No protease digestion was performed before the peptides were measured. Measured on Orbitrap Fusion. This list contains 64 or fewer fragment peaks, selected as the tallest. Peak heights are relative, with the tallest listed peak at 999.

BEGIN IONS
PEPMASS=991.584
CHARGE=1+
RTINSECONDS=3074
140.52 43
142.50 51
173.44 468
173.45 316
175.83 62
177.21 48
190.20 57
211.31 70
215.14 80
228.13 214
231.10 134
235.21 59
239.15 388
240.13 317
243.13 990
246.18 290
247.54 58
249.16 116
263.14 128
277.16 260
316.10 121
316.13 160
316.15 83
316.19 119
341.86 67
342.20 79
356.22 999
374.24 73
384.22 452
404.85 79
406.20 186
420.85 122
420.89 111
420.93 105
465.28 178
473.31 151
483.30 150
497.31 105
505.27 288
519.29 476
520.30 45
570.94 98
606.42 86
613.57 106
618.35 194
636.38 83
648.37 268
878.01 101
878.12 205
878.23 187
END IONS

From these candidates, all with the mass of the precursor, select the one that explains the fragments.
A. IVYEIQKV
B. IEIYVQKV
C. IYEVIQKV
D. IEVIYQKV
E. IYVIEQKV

Choice B, IEIYVQKV.

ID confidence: 0.98
Labelled peaks: [(215.14, "a2"), (243.13, "b2"), (246.18, "y2"), (356.22, "b3"), (374.24, "y3"), (406.20, "int(EIY)"), (473.31, "y4"), (505.27, "int(EIYV)"), (519.29, "b4"), (618.35, "b5"), (636.38, "y5")]